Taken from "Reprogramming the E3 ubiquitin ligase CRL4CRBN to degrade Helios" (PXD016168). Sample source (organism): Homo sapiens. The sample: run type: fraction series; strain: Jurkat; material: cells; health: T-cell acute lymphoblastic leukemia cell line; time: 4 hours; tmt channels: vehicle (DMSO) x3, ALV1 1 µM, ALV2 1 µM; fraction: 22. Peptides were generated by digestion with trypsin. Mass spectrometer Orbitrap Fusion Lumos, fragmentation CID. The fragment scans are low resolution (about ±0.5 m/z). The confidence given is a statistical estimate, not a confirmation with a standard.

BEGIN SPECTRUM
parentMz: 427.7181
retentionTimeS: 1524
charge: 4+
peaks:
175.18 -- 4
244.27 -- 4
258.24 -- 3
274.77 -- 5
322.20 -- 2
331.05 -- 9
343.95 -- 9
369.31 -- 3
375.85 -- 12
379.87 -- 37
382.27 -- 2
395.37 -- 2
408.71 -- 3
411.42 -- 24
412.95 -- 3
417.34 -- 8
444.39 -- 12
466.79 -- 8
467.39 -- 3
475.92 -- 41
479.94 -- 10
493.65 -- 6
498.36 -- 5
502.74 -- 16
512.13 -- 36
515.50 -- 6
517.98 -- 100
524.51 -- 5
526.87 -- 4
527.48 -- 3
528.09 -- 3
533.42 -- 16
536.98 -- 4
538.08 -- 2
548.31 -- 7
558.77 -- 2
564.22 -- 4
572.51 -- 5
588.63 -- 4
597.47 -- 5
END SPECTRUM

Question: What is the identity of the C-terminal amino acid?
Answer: That is arginine (R).

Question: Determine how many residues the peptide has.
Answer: The peptide has 13 residues.

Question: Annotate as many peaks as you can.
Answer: 175.18 -> y1+ +R; 322.20 -> y2+ +F; 411.42 -> y7++; 475.92 -> y8++ +E; 533.42 -> y9++ +D; 597.47 -> y10++ +Q; 379.87 -> b5++; 444.39 -> b6++ +E

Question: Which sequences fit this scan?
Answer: [+229.1629]-NGNQDEVLSEAFR, probability 98%